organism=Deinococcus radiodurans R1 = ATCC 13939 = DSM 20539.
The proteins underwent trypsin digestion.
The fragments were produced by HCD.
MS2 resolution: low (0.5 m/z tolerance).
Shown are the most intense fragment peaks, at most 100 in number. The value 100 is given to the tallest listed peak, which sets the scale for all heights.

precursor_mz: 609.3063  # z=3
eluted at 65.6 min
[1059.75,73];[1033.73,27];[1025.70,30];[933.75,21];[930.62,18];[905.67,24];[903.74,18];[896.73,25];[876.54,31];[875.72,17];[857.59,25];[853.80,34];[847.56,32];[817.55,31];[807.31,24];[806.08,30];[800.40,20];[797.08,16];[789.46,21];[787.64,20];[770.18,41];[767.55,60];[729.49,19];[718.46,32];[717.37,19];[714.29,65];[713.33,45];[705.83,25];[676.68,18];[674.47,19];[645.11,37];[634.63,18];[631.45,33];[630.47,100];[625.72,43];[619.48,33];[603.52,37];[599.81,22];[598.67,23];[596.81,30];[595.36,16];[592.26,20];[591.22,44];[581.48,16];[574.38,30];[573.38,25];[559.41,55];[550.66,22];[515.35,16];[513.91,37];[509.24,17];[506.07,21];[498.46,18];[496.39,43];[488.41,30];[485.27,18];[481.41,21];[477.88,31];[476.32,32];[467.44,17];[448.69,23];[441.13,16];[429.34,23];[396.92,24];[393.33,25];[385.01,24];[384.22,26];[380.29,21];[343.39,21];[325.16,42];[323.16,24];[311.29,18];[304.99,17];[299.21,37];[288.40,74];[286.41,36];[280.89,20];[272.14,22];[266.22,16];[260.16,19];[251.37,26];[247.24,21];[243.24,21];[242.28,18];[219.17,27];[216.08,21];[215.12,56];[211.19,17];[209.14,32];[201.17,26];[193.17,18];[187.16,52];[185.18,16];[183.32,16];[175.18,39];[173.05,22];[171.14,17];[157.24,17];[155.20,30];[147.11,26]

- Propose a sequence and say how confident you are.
  DTTRDEVLEHAAAEIR
P(correct): 99%

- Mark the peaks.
  y1 = 175.18; y2 = 288.40; y4 = 488.41; y5 = 559.41; y6 = 630.47; y7 = 767.55; y11(2+) = 619.48; b6 = 718.46; b7 = 817.55; b8 = 930.62; b11(2+) = 634.63; b14(2+) = 770.18; b14(3+) = 513.91; y1-18 = 157.24; b7-17 = 800.40; a7 = 789.46; precursor-18(3+) = 603.52; y6 isotope = 631.45

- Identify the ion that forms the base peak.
  m/z: 630.47 | Ion: y6 | Description: the last 6 residues (AAAEIR), charge 1+

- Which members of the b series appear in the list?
  b6, b7, b8, b11 and b14.